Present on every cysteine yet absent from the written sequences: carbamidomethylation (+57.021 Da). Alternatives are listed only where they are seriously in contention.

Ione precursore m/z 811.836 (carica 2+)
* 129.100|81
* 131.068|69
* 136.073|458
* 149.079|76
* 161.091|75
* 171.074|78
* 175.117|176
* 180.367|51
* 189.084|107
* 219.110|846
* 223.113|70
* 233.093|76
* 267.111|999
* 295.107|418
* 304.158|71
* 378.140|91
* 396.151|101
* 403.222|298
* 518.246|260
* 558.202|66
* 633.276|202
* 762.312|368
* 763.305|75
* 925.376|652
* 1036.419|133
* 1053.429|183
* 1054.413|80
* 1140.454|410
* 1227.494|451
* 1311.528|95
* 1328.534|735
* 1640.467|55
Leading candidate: YMTSSQYEDDVER, probability 0.99
Mods: none
Calculated monoisotopic mass: 1621.6566 Da
Share of listed intensity explained: 81%
Observed mass: 1621.657 Da
Stretches of unproven order: Y1-M2
Peaks accounted for: imm. Y (136.073), internal-TS-28 (161.091), internal-TS-18 (171.074), y1 (175.117), internal-TS (189.084), internal-MT (233.093), a2 (267.111), b2 (295.107), y2 (304.158), b3-18 (378.140), b3 (396.151), y3 (403.222), y4 (518.246), y5 (633.276), y6 (762.312), y7 (925.376), y8-17 (1036.419), y8 (1053.429), y9 (1140.454), y10 (1227.494), y11-17 (1311.528), y11 (1328.534)

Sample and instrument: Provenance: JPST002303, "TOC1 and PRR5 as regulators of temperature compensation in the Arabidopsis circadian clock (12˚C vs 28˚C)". Taxonomy: Arabidopsis thaliana. Protease used: trypsin. Data were collected with HCD fragmentation on Orbitrap Exploris 480.